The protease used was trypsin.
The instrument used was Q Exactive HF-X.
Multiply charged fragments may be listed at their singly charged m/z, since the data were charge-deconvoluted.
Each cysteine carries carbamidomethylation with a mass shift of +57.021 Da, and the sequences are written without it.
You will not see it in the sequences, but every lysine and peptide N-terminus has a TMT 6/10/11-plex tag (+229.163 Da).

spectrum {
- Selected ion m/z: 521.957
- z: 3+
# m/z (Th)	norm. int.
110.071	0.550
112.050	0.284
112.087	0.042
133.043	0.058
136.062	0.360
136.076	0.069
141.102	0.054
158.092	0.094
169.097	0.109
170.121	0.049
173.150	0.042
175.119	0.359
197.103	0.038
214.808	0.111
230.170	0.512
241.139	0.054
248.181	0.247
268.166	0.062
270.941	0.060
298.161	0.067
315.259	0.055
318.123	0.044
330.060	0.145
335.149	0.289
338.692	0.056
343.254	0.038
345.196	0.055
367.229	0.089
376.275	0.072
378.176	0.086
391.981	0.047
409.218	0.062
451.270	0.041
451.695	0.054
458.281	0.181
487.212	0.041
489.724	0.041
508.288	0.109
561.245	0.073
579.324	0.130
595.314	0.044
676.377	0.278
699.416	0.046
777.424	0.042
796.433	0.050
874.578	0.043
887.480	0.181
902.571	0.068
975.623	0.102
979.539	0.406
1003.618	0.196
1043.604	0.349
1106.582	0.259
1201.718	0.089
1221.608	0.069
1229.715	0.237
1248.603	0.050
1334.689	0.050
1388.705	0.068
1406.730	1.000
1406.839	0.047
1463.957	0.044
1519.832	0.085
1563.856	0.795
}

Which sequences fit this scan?
IDSKTPECR (very high)

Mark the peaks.
112.087 -> Imm-R-NH3, 133.043 -> Imm-C(cam), 158.092 -> y1-NH3, 175.119 -> y1, 230.170 -> intact tag, 315.259 -> a1, 318.123 -> y2-NH3, 335.149 -> y2, 343.254 -> b1, 458.281 -> b2, 561.245 -> y4, 874.578 -> a4, 902.571 -> b4, 975.623 -> a5, 1003.618 -> b5, 1106.582 -> y7, 1201.718 -> a7, 1221.608 -> y8, 1229.715 -> b7, 1563.856 -> precursor